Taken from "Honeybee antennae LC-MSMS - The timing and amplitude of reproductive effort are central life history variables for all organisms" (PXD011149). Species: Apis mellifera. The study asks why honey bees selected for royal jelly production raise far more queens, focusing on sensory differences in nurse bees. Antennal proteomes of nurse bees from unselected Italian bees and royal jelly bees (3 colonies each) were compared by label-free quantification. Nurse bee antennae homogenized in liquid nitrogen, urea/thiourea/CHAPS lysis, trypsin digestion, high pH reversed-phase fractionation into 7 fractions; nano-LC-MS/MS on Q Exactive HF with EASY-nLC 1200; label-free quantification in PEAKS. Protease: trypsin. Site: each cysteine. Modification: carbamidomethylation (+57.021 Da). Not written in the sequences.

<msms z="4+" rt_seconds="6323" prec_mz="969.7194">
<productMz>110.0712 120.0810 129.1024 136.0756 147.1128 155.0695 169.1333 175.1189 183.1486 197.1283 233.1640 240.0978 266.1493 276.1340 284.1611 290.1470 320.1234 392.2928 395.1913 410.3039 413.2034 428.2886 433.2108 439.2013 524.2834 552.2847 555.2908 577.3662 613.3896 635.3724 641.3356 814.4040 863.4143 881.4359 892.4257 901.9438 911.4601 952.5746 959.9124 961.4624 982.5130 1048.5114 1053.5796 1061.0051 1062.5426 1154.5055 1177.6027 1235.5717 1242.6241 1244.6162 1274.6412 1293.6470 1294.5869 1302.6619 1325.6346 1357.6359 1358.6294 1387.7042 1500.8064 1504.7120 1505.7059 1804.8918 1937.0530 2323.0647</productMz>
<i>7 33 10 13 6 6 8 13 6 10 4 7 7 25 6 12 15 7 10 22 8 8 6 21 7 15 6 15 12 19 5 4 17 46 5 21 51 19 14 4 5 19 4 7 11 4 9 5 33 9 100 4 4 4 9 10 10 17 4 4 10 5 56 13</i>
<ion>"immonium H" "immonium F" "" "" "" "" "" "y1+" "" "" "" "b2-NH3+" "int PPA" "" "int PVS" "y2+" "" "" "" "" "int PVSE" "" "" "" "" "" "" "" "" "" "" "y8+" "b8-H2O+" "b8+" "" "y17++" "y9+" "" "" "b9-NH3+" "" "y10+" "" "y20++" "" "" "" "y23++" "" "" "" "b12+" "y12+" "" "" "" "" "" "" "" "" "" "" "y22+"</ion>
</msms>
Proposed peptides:
- QQTDPPTIPVSELFSDGNFPIGQIMDHPPAAGIDDR (0.90)
Elemental formula: C170H259N45O57S
Theoretical neutral mass: 3874.8472 Da
Precursor error: +0.3 ppm
Intensity explained: 32%
Bond coverage: 12 of 35
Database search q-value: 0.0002
Source protein: Methionine aminopeptidase 2 (551771, A0A7M7R9Z3)
Residues: 105-140
Species: Apis mellifera
Residues whose order the peaks leave open: Q1-I8, P9-E12, S15-D16, G17-F19, P20-I24, M25-D26, P29-D34